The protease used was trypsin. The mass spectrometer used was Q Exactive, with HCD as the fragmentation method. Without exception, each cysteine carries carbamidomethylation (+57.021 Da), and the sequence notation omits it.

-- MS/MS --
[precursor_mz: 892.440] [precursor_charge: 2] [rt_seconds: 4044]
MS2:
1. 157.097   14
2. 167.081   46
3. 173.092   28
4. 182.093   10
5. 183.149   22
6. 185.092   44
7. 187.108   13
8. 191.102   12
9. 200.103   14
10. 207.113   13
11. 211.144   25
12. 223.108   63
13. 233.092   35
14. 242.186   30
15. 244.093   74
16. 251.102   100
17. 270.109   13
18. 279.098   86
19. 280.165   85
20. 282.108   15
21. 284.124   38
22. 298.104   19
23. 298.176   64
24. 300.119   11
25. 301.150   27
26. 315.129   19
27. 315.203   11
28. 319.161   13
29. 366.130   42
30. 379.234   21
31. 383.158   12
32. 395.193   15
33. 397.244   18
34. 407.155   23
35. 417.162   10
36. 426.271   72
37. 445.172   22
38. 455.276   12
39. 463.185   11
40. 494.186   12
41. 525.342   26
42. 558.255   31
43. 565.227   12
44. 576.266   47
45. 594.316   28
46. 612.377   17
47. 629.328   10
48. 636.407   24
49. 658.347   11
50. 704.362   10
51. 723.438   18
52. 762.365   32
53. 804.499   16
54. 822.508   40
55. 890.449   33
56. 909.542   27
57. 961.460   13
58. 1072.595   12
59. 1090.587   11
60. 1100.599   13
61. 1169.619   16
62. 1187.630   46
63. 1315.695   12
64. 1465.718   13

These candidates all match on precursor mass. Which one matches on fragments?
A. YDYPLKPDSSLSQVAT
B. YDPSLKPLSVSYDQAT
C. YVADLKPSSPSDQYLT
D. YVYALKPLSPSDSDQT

The answer is B, YDPSLKPLSVSYDQAT. Matched b and y ion counts: 2 for A, 10 for B, 0 for C and 0 for D.

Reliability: firm
Interpreted peaks: y2-H2O at 173.092, y2 at 191.102, a2 at 251.102, b2 at 279.098, int(PSL-H2O) at 280.165, int(DPS-H2O) at 282.108, int(PSL) at 298.176, int(DPS) at 300.119, y3-H2O at 301.150, int(DQA) at 315.129, y3 at 319.161, int(SYD) at 366.130, int(PLSV) at 397.244, int(YDQ) at 407.155, y4-NH3 at 417.162, int(PSLK) at 426.271, b4-H2O at 445.172, b4 at 463.185, int(SYDQ) at 494.186, b5-H2O at 558.255, b5 at 576.266, b11^2 at 594.316, int(PSLKPL) at 636.407, b6 at 704.362, b10 at 1100.599, b11-H2O at 1169.619, b11 at 1187.630, b13 at 1465.718